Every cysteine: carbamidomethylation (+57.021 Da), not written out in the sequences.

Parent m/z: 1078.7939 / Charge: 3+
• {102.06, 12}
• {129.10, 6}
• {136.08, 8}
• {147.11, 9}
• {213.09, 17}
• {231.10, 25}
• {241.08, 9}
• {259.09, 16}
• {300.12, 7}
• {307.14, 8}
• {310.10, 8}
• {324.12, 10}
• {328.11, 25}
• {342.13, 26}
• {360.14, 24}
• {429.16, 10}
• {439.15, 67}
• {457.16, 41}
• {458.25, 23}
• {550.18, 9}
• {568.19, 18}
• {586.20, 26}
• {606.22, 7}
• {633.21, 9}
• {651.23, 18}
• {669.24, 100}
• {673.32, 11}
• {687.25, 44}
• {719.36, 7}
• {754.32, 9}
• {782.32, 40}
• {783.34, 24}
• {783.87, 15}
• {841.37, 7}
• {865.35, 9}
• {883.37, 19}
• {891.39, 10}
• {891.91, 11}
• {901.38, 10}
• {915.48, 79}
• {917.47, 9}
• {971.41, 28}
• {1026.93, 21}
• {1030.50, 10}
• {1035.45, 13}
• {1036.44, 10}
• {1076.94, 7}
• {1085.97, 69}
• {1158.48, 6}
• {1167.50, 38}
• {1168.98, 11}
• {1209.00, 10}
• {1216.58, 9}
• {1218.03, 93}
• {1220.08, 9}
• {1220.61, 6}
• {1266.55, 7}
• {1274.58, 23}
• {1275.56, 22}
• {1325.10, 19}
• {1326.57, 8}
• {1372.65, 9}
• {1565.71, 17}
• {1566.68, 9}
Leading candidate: (-17.03)-QDTEETITYTQCTDGYEWDPVRQQCK (99%)
Molecular formula: C136H200N36O52S2 | Precursor mass error: +1.4 ppm | Protein match: EGF-containing fibulin-like extracellular matrix protein 1 (EFEMP1, Q12805) | Protein positions: 18-43 | Neutral mass: 3233.360 Da
Annotated peaks: 669.24 -> b6-H2O | 1218.03 -> y19++ | 915.48 -> y7 | 1085.97 -> y17++ | 439.15 -> b4-H2O | 687.25 -> b6 | 457.16 -> b4 | 782.32 -> b7-H2O | 1167.50 -> y18++ | 971.41 -> y15++ | 342.13 -> int. TEE-H2O | 586.20 -> b5 | 328.11 -> b3 | 231.10 -> int. TE | 360.14 -> int. TEE | 1274.58 -> y20++ | 458.25 -> y7++ | 1275.56 -> b11-H2O | 1026.93 -> y16-NH3++ | 883.37 -> b8-H2O | 1325.10 -> y21++ | 568.19 -> b5-H2O | 213.09 -> int. DP | 1565.71 -> y12 | 259.09 -> int. EE | 1035.45 -> y16++ | 102.06 -> E immonium | 673.32 -> y10++ | 1030.50 -> y8 | 429.16 -> a4 | 1209.00 -> y19-H2O++ | 901.38 -> b8 | 891.39 -> y14++ | 147.11 -> y1 | 1216.58 -> y9 | 241.08 -> int. EE-H2O | 307.14 -> y2 | 310.10 -> b3-H2O | 136.08 -> Y immonium | 300.12 -> a3 | 719.36 -> y5 | 1076.94 -> y17-H2O++ | 129.10 -> y1-H2O | 1158.48 -> y18-H2O++

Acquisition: Sample source (organism): Homo sapiens. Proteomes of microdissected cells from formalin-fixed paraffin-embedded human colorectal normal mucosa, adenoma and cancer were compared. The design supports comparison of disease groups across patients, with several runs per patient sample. The sample: material: colorectal tissue, microdissected cells (FFPE); clinical group: adenoma. Fragmented by HCD.